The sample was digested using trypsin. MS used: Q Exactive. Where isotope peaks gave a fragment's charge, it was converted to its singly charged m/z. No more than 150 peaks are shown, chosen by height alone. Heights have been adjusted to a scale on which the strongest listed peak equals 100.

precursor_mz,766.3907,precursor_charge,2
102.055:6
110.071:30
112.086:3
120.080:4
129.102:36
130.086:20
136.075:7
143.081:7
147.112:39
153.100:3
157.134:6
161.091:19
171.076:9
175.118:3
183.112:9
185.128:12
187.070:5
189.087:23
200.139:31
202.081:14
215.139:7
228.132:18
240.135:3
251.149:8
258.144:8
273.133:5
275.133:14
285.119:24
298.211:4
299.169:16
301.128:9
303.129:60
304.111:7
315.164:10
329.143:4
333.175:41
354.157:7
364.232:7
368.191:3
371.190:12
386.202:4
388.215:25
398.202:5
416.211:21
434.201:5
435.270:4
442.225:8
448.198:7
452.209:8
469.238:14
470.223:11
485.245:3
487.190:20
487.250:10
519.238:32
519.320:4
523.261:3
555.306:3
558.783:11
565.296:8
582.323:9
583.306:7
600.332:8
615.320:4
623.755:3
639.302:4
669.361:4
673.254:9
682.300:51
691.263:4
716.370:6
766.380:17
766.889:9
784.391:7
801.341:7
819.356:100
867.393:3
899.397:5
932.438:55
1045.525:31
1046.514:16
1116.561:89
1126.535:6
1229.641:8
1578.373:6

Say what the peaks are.
| m/z | ion |
|---|---|
| 819.356 | y(7) |
| 1116.561 | y(10) |
| 303.129 | b(3) |
| 932.438 | y(8) |
| 682.300 | y(6) |
| 333.175 | y(3) |
| 147.112 | y(1) |
| 129.102 | y(1)-H2O |
| 519.238 | y(5) |
| 200.139 | int(NI-CO) |
| 1045.525 | y(9) |
| 110.071 | Imm-H |
| 388.215 | a(4) |
| 285.119 | b(3)-H2O |
| 189.087 | b(2) |
| 416.211 | b(4) |
| 487.190 | int(HYAD) |
| 130.086 | y(1)-NH3 |
| 161.091 | a(2) |
| 228.132 | int(NI) |
| 299.169 | int(NIA) |
| 469.238 | b(5)-H2O |
| 202.081 | int(SN) |
| 275.133 | a(3) |
| 185.128 | int(IA) |
| 470.223 | b(5)-NH3 |
| 558.783 | y(10)++ |
| 315.164 | y(3)-H2O |
| 487.250 | b(5) |
| 171.076 | b(2)-H2O |
| 301.128 | int(HY) |
| 582.323 | b(6)-H2O |
| 251.149 | int(IH) |
| 600.332 | b(6) |
| 1229.641 | y(11) |
| 258.144 | y(2)-H2O |
| 583.306 | b(6)-NH3 |
| 448.198 | y(4) |
| 136.075 | Imm-Y |
| 801.341 | y(7)-H2O |
| 364.232 | int(LIH) |
| 102.055 | Imm-E |
| 157.134 | int(IA-CO) |
| 273.133 | int(HY-CO) |
| 398.202 | b(4)-H2O |
| 187.070 | int(AD) |
| 298.211 | int(IAL) |
| 386.202 | int(SNIA) |
| 615.320 | y(11)++ |
| 435.270 | int(ALIH) |
| 523.261 | y(9)++ |
| 485.245 | int(IHYA) |

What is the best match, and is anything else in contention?
TSNIALIHYADGEK
Estimated probability: 99%
Competing matches: none